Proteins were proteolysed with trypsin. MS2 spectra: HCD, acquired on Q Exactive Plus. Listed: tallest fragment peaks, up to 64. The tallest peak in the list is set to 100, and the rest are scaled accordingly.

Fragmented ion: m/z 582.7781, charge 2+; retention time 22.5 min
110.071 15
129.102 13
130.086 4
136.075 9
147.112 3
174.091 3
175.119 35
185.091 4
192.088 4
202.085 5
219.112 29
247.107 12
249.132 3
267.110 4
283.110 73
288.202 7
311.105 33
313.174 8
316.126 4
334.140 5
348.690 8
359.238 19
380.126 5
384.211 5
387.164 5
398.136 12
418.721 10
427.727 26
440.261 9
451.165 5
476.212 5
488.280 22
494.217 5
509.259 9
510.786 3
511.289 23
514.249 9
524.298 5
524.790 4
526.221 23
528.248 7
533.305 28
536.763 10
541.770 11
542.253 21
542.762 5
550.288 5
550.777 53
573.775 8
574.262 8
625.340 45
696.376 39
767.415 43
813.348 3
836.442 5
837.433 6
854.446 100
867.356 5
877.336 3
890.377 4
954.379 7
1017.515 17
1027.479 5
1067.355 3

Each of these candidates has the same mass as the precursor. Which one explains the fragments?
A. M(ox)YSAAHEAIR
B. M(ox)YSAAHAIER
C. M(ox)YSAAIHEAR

A: M(ox)YSAAHEAIR. Matched b and y fragment ions: 16 for A, 14 for B and 13 for C.

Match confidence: very strong
Peak identities:
- 110.071: immonium H
- 136.075: immonium Y
- 175.119: y1
- 247.107: b2-CH4SO
- 267.110: int(HE)
- 283.110: a2
- 288.202: y2
- 311.105: b2
- 313.174: y5++
- 334.140: b3-CH4SO
- 348.690: y6++
- 359.238: y3
- 380.126: b3-H2O
- 384.211: y7++
- 398.136: b3
- 418.721: y8-H2O++
- 427.727: y8++
- 451.165: b4-H2O
- 476.212: b5-CH4SO
- 488.280: y4
- 509.259: y9++
- 550.777: p-CH4SO++
- 573.775: p-H2O++
- 574.262: p-NH3++
- 625.340: y5
- 696.376: y6
- 767.415: y7
- 813.348: b8-CH4SO
- 836.442: y8-H2O
- 854.446: y8
- 1017.515: y9